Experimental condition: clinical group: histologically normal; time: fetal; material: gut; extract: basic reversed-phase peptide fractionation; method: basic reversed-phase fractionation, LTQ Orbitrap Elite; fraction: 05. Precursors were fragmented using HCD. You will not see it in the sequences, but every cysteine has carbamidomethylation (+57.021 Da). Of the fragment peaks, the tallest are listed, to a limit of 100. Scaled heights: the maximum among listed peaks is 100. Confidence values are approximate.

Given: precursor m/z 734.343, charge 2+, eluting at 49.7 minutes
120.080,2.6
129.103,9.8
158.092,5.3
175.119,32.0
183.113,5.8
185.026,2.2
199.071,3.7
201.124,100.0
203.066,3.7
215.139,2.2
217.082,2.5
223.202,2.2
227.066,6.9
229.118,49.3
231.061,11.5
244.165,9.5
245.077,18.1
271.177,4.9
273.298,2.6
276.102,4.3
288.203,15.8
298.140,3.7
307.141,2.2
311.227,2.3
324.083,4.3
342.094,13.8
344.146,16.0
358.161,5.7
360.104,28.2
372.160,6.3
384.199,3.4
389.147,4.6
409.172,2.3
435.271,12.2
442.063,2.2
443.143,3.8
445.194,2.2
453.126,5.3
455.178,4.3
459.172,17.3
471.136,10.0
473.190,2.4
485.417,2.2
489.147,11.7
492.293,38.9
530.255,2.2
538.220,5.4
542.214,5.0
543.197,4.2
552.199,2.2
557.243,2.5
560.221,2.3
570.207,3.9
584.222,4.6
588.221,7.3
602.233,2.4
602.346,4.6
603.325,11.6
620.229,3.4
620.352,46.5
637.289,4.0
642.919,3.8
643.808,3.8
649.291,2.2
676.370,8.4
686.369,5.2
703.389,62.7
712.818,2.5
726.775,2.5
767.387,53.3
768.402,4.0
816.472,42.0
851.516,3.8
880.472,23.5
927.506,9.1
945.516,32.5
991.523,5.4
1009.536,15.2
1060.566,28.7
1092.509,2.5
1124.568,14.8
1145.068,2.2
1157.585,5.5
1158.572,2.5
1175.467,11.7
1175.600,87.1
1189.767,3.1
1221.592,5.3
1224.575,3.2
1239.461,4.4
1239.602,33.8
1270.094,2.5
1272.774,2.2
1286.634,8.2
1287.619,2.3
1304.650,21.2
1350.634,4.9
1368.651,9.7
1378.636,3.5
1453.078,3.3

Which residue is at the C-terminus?
The residue is arginine (R).

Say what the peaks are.
y1 +R 175.119
y2 +I 288.203
y3 +F 435.271
y4 +G 492.293
y5 +Q 620.352
y6 +M[+15.9949] 767.387
y6^2 384.199
y7 +I 880.472
b2 +VE 229.118
b3 +D 344.146
b4 +D 459.172
y1-17 158.092
y2-17 271.177
y5-17 603.325
y6-64 703.389
y7-64 816.472
y8-64 945.516
b5-18 570.207
a2 201.124
int. EDD-18 342.094
int. DEI 358.161
int. EDD 360.104
int. DDEI 473.190
int. EDDE 489.147
Imm-F 120.080

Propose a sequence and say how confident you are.
VEDDEIM[+15.9949]QGFIR
Probability: 99%
Not ruled out: none close

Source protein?
Glycodelin (PAEP, P09466), residues 145 to 156.